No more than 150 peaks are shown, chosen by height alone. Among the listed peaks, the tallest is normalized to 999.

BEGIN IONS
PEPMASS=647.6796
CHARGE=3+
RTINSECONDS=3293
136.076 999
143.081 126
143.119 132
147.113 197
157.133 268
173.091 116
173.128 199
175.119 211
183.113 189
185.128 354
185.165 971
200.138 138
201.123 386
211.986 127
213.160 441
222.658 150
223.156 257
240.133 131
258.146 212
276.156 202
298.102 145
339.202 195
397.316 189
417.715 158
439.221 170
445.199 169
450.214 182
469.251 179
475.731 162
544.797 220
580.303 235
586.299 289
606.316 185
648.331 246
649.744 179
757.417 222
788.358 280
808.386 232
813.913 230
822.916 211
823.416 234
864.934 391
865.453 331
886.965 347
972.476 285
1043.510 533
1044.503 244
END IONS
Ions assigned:
147.113 y1 +K
276.156 y2 +E
439.221 y3 +Y
788.358 y6 +DAY
972.476 y8 +AI
1043.510 y9 +A
586.299 y10^2 +K
808.386 y14^2
864.934 y15^2 +I
213.160 b2 +VI
258.146 y2-18
185.165 a2
143.081 AA internal
157.133 AI-28 internal
185.128 AI internal
200.138 KA internal
136.076 immonium Y
Proposed peptide: VIIDDTLKAAIDAYYEK (confidence 0.99)
Modifications: none; Molecular formula: C89H141N19O29; Calculated monoisotopic mass: 1940.0143 Da; Error: +1.4 ppm; Share of listed intensity explained: 50%; From protein: Orotate phosphoribosyltransferase (pyrE, B0MGQ7); Residues: 205-221; Order taken from the database: V1-I2, D4-L7, A10-I11, D12-Y14

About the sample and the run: The study's record names Anaerostipes caccae and Pseudoramibacter alactolyticus. The protease used was trypsin. Instrument: Q Exactive, HCD.